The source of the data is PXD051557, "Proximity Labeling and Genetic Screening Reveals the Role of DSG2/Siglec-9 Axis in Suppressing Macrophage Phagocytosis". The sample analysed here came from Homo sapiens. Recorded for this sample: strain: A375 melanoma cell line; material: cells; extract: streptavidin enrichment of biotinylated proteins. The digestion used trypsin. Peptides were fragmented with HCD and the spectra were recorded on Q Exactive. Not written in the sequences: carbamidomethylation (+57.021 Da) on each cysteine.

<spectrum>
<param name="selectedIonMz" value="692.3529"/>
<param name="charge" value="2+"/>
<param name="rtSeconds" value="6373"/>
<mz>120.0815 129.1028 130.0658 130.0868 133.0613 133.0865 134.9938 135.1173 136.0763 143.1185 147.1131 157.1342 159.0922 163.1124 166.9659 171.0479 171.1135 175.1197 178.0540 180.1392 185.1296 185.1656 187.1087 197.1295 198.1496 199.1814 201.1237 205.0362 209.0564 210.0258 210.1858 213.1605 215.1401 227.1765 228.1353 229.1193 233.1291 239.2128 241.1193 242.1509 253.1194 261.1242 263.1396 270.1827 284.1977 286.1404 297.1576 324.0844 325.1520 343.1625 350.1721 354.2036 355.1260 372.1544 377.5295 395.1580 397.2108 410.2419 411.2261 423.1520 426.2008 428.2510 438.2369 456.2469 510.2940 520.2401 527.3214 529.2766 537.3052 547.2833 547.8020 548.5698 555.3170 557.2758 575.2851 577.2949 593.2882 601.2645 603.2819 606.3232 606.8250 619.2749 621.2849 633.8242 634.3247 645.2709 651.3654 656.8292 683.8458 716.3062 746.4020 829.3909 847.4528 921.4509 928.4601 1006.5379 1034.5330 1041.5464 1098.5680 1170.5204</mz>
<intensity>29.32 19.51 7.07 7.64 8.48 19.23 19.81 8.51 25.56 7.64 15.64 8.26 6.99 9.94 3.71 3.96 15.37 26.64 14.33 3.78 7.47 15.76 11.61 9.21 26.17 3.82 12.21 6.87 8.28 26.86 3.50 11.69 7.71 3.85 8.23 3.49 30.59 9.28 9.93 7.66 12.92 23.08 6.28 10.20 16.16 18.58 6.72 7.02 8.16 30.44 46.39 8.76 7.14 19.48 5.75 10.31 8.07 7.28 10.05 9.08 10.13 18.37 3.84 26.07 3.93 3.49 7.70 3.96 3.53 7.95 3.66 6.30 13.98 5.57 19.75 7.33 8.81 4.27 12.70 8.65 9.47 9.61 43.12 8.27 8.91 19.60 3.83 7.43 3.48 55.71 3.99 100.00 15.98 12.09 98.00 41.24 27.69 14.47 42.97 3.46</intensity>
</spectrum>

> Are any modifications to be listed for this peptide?
Yes, it is modified: deamidation on N9.

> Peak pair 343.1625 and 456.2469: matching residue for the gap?
gap=113.0844; residue=leucine or isoleucine (L/I); residue mass=113.0841

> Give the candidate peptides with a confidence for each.
LDNLFAYWN[Deamidated]VK, 95%

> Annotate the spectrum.
y7 = 928.4601, b3 = 343.1625, imm F = 120.0815, b4 = 456.2469, imm Y = 136.0763, y1-H2O = 129.1028, a4 = 428.2510, y1 = 147.1131, y8 = 1041.5464, a2 = 201.1237, b3-H2O = 325.1520, y1-NH3 = 130.0868, imm W = 159.0922, y4-H2O = 529.2766, b4-H2O = 438.2369, b2 = 229.1193, parent-NH3^2+ = 683.8458